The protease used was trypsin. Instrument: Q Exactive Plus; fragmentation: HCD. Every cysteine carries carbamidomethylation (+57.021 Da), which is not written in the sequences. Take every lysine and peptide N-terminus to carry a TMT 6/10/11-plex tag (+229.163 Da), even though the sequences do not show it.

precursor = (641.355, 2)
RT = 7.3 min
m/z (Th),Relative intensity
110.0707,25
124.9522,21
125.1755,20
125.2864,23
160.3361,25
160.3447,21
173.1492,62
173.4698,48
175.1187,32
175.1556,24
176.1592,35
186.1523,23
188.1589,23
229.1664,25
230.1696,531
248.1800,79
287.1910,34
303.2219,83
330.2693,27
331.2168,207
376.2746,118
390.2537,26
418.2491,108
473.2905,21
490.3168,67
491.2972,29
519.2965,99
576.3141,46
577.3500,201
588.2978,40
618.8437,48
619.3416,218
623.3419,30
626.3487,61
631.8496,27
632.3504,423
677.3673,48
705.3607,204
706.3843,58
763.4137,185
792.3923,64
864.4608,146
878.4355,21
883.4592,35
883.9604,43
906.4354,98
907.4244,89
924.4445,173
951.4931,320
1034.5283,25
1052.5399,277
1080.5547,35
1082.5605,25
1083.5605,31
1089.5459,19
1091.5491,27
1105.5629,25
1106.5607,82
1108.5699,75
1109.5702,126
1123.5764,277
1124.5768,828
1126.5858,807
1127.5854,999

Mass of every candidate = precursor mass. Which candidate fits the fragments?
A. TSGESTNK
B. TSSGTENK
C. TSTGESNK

TSTGESNK, candidate C. Matched b and y ions stand at 8 for A, 8 for B and 13 for C.

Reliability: confident
Ions assigned: y1 (376.27) | y2 (490.32) | y3 (577.35) | y5 (763.41) | y6 (864.46) | y7 (951.49) | b1 (331.22) | b2 (418.25) | b3 (519.30) | b4 (576.31) | b5 (705.36) | b6 (792.39) | b7 (906.44) | y2-NH3 (473.29) | a1 (303.22) | a2 (390.25) | a3 (491.30) | a5 (677.37) | a7 (878.44) | prec-H2O++ (632.35) | tag ion (230.17)